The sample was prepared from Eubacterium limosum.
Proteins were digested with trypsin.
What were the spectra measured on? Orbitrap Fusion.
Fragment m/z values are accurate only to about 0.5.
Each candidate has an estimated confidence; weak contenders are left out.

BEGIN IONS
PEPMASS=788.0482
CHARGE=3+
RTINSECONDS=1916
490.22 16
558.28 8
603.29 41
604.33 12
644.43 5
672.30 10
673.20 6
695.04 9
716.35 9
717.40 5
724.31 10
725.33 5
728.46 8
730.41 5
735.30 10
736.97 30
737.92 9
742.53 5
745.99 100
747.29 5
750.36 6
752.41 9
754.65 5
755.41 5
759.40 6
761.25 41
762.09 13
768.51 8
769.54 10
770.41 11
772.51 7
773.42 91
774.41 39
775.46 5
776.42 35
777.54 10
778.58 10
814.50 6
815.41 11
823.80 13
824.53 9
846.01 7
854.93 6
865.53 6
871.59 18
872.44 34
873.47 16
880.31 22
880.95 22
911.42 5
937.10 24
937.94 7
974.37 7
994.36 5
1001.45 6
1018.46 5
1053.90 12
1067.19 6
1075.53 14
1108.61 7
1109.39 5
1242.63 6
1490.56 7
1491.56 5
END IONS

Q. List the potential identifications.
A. VLTDENSTNTGDNEVGIIDDLK
Reliability: 99%

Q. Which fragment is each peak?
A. 745.99 b14++, 773.42 y7, 603.29 y5, 774.41 y7 M+1, 872.44 y8, 736.97 b14-H2O++, 937.10 b18++, 880.31 b17++, 871.59 b17-H2O++, 873.47 y8 M+1, 490.22 y4, 1075.53 b10 or y20++, 823.80 b16++, 604.33 y5 M+1, 672.30 b6, 716.35 y6, 695.04 y13++, 974.37 b9, 1108.61 b21++, 1490.56 b14, 846.01 y16++, 759.40 b7, 673.20 b6 M+1, 1001.45 y9, 644.43 y12++, 994.36 b19++, 717.40 y6 M+1, 1491.56 b14 M+1

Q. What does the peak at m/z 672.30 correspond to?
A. The peak at m/z 672.30 is b6: the first 6 residues (VLTDEN), charge 1+.